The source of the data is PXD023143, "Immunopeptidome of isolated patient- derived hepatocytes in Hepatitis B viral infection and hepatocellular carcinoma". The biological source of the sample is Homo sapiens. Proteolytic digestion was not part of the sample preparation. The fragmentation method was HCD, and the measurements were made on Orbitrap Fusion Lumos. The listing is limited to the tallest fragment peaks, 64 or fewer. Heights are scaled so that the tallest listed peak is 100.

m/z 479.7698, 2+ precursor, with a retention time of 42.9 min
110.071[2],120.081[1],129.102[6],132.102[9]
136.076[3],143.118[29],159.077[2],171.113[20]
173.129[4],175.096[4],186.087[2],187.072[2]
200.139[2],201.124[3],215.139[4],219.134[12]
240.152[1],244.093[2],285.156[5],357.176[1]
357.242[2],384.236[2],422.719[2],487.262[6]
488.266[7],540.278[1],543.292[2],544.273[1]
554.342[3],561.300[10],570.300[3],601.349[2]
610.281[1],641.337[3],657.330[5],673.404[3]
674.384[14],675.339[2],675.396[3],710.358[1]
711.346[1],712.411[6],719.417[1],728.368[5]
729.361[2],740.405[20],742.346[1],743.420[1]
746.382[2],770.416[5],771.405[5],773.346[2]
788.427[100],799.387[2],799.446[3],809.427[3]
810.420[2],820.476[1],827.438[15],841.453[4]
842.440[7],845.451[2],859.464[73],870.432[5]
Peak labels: 132.102 [y1 +L] | 219.134 [y2 +S] | 561.300 [y5 +RGE] | 674.384 [y6 +L] | 788.427 [y7 +N] | 859.464 [y8 +A] | 171.113 [b2 +VA] | 285.156 [b3 +N] | 554.342 [b5 +LR] | 740.405 [b7 +GE] | 827.438 [b8 +S] | 201.124 [y2-H2O] | 543.292 [y5-H2O] | 544.273 [y5-NH3] | 770.416 [y7-H2O] | 771.405 [y7-NH3] | 841.453 [y8-H2O] | 842.440 [y8-NH3] | 809.427 [b8-H2O] | 143.118 [a2] | 712.411 [a7] | 799.446 [a8] | 159.077 [internal-GE-CO] | 186.087 [internal-AN] | 187.072 [internal-GE] | 384.236 [internal-NLR]
Candidate: VANLRGESL
Confidence: almost certain, 99%
Monoisotopic mass: 957.5243 Da | Precursor mass error: +0.7 ppm | Share of listed intensity explained: 78% | Bonds covered: 7 of 8 | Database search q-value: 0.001 | Order not fixed by the main ion series: G6-E7